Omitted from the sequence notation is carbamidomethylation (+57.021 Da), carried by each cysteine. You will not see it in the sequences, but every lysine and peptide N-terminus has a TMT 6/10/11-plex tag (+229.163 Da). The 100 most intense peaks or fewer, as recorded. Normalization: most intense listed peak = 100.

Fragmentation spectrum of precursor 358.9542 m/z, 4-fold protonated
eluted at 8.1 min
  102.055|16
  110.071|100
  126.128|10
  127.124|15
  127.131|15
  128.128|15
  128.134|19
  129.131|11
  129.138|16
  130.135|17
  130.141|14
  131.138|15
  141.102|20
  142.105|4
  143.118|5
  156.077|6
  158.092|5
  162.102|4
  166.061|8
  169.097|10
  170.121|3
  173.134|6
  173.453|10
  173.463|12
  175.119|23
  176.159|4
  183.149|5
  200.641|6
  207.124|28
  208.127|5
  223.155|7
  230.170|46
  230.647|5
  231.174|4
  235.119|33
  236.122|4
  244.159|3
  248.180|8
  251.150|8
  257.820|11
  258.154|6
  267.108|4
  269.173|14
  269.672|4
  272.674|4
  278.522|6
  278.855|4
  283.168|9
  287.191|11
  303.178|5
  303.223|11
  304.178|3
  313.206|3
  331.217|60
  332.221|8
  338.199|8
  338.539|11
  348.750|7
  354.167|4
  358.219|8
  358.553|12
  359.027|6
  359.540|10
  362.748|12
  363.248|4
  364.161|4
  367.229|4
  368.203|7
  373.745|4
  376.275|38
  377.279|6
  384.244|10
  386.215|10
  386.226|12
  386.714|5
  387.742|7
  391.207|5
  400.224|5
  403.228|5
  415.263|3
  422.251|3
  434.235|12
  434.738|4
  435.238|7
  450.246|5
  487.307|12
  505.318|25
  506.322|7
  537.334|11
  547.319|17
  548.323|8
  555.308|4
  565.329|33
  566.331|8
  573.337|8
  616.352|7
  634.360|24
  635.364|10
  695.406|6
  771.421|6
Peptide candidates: {"TPHPHEEK": "very strong, 99%"}
PTMs: only the fixed ones; Calculated monoisotopic mass: 1431.7876 Da; Precursor mass error: +0.1 ppm; Intensity explained: 63%; Backbone bonds with an ion: 6 of 7; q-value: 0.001; Protein: POC1 centriolar protein homolog B (POC1B, Q8TC44); Position in protein: 332-339
Marked peaks: 102.055: Imm-E, 110.071: Imm-H, 126.128: reporter, 127.124: reporter, 127.131: reporter, 128.128: reporter, 128.134: reporter, 129.131: reporter, 129.138: reporter, 130.135: reporter, 130.141: reporter, 131.138: reporter, 207.124: int(PH-CO), 208.127: int(PH-CO) 13C, 230.170: cleaved tag, 231.174: cleaved tag 13C, 235.119: int(PH), 236.122: int(PH) 13C, 244.159: y2-H2O(2+), 267.108: int(HE), 283.168: b3(2+), 303.223: a1, 331.217: b1, 332.221: b1 13C, 364.161: int(PHE), 368.203: y7(3+), 376.275: y1, 377.279: y1 13C, 386.215: y4(2+), 386.714: y4(2+) 13C, 400.224: b5(2+), 487.307: y2-H2O, 505.318: y2, 506.322: y2 13C, 537.334: a3, 547.319: b3-H2O, 548.323: b3-H2O 13C, 565.329: b3, 566.331: b3 13C, 616.352: y3-H2O, 634.360: y3, 635.364: y3 13C, 771.421: y4

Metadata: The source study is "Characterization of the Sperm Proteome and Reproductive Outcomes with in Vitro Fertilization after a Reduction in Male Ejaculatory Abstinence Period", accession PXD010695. Organism: Homo sapiens. Sample details: material: sperm from semen; clinical group: normal. Proteins were cut into peptides with trypsin. Instrument used: Orbitrap Fusion. Fragmentation used: HCD.